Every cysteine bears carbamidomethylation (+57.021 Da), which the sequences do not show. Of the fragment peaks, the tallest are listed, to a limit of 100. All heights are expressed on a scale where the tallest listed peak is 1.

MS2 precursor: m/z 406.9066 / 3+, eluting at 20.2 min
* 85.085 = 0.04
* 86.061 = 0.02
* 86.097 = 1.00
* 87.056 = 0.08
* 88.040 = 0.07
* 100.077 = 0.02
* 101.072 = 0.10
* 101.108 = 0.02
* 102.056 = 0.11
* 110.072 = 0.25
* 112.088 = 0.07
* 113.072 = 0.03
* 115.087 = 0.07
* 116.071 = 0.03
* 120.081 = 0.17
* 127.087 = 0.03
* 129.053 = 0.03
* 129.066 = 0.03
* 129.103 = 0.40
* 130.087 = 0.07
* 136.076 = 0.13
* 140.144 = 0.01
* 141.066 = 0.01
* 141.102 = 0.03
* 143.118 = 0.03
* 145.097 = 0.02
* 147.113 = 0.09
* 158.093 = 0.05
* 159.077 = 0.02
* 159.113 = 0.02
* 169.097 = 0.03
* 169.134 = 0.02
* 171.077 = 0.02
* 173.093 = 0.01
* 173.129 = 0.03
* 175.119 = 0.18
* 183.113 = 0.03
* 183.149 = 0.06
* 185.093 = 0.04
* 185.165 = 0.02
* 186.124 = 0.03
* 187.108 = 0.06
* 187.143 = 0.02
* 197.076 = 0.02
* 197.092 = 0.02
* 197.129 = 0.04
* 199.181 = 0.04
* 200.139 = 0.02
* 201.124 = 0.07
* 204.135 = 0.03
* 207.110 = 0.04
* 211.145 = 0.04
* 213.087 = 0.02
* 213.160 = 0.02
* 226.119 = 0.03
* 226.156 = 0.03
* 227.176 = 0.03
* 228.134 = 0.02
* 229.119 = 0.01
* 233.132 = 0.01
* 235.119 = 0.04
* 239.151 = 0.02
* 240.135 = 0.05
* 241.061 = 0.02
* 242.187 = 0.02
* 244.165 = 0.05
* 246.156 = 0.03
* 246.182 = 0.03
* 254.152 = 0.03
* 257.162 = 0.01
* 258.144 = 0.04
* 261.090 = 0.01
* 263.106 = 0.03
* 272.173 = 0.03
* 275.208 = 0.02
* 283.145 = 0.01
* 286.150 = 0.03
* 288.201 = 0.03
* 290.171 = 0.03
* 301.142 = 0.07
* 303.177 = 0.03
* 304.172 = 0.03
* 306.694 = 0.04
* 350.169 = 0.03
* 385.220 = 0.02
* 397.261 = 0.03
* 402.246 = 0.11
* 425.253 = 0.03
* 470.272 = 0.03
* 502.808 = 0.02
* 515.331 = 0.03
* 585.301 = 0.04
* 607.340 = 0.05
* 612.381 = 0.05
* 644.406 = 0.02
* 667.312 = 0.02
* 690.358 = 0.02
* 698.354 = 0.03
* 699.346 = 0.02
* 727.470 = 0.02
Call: DVVRHPLVQR (prob. 0.99)
Modified residues: none | Elemental formula: C53H91N19O14 | Explained intensity: 41% | Bond coverage: 7 of 9 | Observed mass: 1217.698 Da | Stretches of unproven order: D1-V2, V3-R4
Interpreted peaks:
86.097: imm L/I
110.072: imm H
175.119: y1
402.246: y3
101.072: imm Q
88.040: a1
112.088: imm R-NH3
187.108: a2
158.093: y1-NH3
612.381: y5
306.694: y5++
470.272: b4
286.150: y2-NH3
515.331: y4
303.177: y2
304.172: b5++
385.220: y3-NH3
502.808: y8++
197.092: b2-H2O

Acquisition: The proteins were cleaved with trypsin. The spectra come from Q Exactive HF, and fragmentation was by HCD.